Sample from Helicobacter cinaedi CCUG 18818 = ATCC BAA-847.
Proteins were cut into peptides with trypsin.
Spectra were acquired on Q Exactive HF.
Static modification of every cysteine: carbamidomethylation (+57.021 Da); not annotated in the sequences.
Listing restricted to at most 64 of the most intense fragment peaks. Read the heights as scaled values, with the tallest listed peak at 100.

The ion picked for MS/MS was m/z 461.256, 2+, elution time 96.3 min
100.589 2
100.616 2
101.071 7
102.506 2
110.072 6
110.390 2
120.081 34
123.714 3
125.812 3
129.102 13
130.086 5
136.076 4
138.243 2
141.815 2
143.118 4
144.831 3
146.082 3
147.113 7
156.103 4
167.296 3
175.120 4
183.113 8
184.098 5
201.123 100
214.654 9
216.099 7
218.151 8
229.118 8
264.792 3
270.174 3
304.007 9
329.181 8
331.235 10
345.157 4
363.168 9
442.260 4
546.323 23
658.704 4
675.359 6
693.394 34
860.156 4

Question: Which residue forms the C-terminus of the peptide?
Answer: That is lysine (K).

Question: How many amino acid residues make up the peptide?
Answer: 8 amino acid residues.

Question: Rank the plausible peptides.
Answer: DLFSQLAK
Estimated probability: 99%
Could also be: none

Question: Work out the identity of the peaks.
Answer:
101.07,immonium Q
120.08,immonium F
129.10,y1-H2O
130.09,y1-NH3
147.11,y1
201.12,a2
216.10,int SQ
218.15,y2
229.12,b2
329.18,int SQL
331.24,y3
345.16,int FSQ-H2O
363.17,int FSQ
546.32,y5
693.39,y6

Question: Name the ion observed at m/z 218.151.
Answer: Ion: y2. m/z: 218.151. Corresponds to the last 2 residues (AK), charge 1+.

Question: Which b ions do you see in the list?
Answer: b2.

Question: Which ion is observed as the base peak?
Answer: m/z 201.123 is assigned as a2, that is, the first 2 residues (DL), charge 1+, minus CO.

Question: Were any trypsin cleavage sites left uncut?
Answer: None present.